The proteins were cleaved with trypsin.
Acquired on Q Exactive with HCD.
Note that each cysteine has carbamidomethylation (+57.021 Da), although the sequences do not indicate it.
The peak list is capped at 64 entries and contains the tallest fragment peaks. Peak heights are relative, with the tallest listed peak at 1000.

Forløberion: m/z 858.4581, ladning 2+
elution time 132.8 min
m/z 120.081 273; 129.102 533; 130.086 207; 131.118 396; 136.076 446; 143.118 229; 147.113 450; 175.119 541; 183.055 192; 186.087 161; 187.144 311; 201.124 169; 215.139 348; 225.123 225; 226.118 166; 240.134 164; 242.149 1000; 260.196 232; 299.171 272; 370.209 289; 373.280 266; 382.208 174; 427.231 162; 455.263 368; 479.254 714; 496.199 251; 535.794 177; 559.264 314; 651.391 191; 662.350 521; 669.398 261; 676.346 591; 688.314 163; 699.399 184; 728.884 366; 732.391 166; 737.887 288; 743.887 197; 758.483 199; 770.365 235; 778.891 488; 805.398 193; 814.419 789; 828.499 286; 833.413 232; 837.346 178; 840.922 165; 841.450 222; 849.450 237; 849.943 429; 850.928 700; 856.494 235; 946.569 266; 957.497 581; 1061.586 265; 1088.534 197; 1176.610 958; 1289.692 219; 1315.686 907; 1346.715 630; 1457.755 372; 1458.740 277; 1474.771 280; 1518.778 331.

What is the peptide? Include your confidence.
LQQGIDN[+0.9840]STANSILIK, probability 0.99

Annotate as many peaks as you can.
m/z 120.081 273 ?; 129.102 533 y1-H2O; 130.086 207 y1-NH3; 131.118 396 ?; 136.076 446 ?; 143.118 229 ?; 147.113 450 y1; 175.119 541 ?; 183.055 192 ?; 186.087 161 ?; 187.144 311 ?; 201.124 169 ?; 215.139 348 ?; 225.123 225 b2-NH3; 226.118 166 ?; 240.134 164 ?; 242.149 1000 b2; 260.196 232 y2; 299.171 272 int. QGI; 370.209 289 b3; 373.280 266 y3; 382.208 174 ?; 427.231 162 b4; 455.263 368 ?; 479.254 714 ?; 496.199 251 ?; 535.794 177 ?; 559.264 314 ?; 651.391 191 ?; 662.350 521 ?; 669.398 261 ?; 676.346 591 ?; 688.314 163 ?; 699.399 184 ?; 728.884 366 y14-H2O++; 732.391 166 ?; 737.887 288 y14++; 743.887 197 ?; 758.483 199 y7; 770.365 235 b7; 778.891 488 ?; 805.398 193 ?; 814.419 789 ?; 828.499 286 ?; 833.413 232 ?; 837.346 178 ?; 840.922 165 ?; 841.450 222 ?; 849.450 237 p-H2O++; 849.943 429 p-NH3++; 850.928 700 ?; 856.494 235 ?; 946.569 266 ?; 957.497 581 ?; 1061.586 265 y10; 1088.534 197 ?; 1176.610 958 y11; 1289.692 219 y12; 1315.686 907 ?; 1346.715 630 y13; 1457.755 372 y14-NH3; 1458.740 277 ?; 1474.771 280 y14; 1518.778 331 ?.

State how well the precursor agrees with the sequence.
Theoretical m/z 858.4623; mass error -4.9 ppm.